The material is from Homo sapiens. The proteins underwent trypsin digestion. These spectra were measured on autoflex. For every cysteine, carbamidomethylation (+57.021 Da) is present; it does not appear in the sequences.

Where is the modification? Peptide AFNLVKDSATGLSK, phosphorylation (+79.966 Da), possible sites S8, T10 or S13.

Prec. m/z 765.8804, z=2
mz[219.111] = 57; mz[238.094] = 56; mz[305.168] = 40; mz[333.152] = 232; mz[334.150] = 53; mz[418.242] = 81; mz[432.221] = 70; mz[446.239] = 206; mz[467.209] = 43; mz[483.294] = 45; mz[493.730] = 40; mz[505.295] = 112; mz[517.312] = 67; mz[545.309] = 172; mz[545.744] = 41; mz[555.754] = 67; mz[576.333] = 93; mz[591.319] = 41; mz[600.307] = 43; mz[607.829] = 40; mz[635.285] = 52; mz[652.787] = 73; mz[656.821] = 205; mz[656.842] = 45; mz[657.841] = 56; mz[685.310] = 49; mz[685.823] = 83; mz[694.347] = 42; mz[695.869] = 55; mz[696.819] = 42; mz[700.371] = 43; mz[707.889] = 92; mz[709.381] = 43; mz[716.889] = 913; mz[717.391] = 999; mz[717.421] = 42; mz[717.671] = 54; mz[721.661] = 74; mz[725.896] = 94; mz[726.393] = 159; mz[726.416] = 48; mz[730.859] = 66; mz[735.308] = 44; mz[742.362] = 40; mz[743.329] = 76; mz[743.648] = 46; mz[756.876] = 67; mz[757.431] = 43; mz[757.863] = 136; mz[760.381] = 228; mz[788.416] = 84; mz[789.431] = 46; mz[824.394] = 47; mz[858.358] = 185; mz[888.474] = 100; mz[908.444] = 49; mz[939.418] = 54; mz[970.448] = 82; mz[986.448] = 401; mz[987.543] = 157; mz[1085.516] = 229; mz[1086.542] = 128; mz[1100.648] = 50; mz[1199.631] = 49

It sits on S8: AFNLVKDS(ph)ATGLSK. Ion(s) y5 at 505.295 and y6 at 576.333: match for S8, no match for T10. Ion(s) y5 at 505.295 and y6 at 576.333: match for S8, no match for S13.

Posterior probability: 0.98
What each peak is: 505.295 -> y5; 576.333 -> y6; 743.329 -> y7; 858.358 -> y8; 986.448 -> y9; 493.730 -> y9^2+; 1085.516 -> y10; 656.821 -> y12^2+; 219.111 -> b2; 333.152 -> b3; 446.239 -> b4; 545.309 -> b5; 788.416 -> b7; 760.381 -> y8-H3PO4; 888.474 -> y9-H3PO4; 987.543 -> y10-H3PO4; 1100.648 -> y11-H3PO4; 607.829 -> y12-H3PO4^2+; 555.754 -> b10-NH3^2+; 1086.542 -> b11-H3PO4; 1199.631 -> b12-H3PO4; 418.242 -> a4; 517.312 -> a5; 716.889 -> p-H3PO4^2+; 756.876 -> p-H2O^2+; 717.391 -> p-H3PO4^2+ 13C